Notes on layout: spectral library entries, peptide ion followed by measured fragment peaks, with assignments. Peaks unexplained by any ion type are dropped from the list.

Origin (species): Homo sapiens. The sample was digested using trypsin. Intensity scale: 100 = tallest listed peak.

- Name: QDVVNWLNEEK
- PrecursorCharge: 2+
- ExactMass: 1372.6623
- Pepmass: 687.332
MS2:
x: 244.089; abundance: 12; ion: b2
x: 276.149; abundance: 10; ion: y2
x: 326.131; abundance: 14; ion: b3-NH3
x: 343.158; abundance: 36; ion: b3
x: 405.197; abundance: 11; ion: y3
x: 424.208; abundance: 10; ion: b4-H2O
x: 458.216; abundance: 11; ion: y7-NH3++
x: 519.235; abundance: 20; ion: y4
x: 538.259; abundance: 10; ion: b5-H2O
x: 632.319; abundance: 62; ion: y5
x: 678.327; abundance: 91; ion: p-H2O++
x: 800.388; abundance: 11; ion: y6-H2O
x: 818.396; abundance: 95; ion: y6
x: 838.400; abundance: 14; ion: b7-NH3
x: 932.442; abundance: 40; ion: y7
x: 1031.508; abundance: 100; ion: y8
x: 1130.569; abundance: 18; ion: y9
x: 1245.606; abundance: 33; ion: y10
Match confidence: 99%